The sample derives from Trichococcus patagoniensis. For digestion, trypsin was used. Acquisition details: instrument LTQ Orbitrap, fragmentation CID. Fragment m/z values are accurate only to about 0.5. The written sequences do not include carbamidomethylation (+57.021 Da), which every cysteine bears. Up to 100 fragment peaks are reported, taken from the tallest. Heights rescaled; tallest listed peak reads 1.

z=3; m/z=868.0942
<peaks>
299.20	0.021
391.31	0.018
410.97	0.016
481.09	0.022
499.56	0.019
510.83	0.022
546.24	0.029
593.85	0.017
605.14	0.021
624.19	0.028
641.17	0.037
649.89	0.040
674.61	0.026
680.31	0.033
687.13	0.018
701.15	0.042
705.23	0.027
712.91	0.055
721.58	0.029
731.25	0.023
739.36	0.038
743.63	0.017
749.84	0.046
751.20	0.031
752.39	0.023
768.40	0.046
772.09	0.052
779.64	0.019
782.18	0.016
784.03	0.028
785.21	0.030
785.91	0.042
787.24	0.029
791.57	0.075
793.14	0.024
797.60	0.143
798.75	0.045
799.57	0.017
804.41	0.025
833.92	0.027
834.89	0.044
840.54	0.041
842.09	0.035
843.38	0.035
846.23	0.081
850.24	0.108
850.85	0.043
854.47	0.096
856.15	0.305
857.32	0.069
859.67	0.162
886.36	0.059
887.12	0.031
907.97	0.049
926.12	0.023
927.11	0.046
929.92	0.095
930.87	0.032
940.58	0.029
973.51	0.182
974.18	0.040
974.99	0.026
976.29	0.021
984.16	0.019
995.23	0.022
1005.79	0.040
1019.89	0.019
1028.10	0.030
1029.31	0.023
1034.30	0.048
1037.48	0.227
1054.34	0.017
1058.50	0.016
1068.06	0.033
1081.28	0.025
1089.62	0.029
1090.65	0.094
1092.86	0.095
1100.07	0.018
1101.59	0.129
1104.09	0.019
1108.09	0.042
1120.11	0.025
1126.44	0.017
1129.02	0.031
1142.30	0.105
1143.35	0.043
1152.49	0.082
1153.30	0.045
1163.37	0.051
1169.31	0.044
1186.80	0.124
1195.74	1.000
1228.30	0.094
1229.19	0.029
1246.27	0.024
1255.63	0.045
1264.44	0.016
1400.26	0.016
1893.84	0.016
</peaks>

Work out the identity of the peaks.
y6 (680.31); y10 (1142.30); y11 (1255.63); y13++ (749.84); y16++ (886.36); y17++ (929.92); y18++ (973.51); y19++ (1037.48); y20++ (1101.59); y21++ (1152.49); y22++ (1195.74); y22+++ (797.60); b13++ (674.61); b15++ (804.41); b21++ (1090.65); b23++ (1228.30); y22-H2O++ (1186.80); y20-H2O++ or y20-NH3++ (1092.86); y10 iso1 (1143.35)

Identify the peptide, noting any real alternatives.
LVSTQQSSSSVDKIM[+15.9949]EDASGIFEK
Estimated confidence: almost certain

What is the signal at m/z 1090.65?
m/z 1090.65 is due to b21++, that is, the first 21 residues (LVSTQQSSSSVDKIMEDASGI), charge 2+.

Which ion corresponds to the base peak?
That peak, m/z 1195.74, is y22++: the last 22 residues (STQQSSSSVDKIMEDASGIFEK), charge 2+.